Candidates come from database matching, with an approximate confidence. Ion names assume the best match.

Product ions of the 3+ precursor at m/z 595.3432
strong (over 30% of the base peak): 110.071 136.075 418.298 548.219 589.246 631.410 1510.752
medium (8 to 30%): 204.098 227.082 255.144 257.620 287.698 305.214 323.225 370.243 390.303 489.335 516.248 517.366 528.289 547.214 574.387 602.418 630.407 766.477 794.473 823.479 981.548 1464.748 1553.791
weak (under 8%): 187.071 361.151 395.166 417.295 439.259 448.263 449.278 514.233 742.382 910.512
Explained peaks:
528.289  y_6
489.335  b_2
602.418  b_3
370.243  b_4^2
449.278  b_6^2
255.144  y_2-17
823.479  y_9-64
910.512  y_10-64
981.548  y_11-64
110.071  H immonium
305.214  tag ion
Peptide matches:
1) [+304.2071]-AILHASM[+15.9949]LVAGGAPR, 0.85
Modifications: a TMTpro tag on the N-terminus and oxidation on M7
Elemental formula: C72[13C]7H135N21[15N]2O21S
Mass error: -1.2 ppm
Matched intensity: 20%
Neutral mass: 1783.008 Da

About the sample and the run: Peptides were generated by digestion with trypsin. Instrument used: Orbitrap Exploris 480. The software merged each recognised isotope cluster into one peak at charge 1.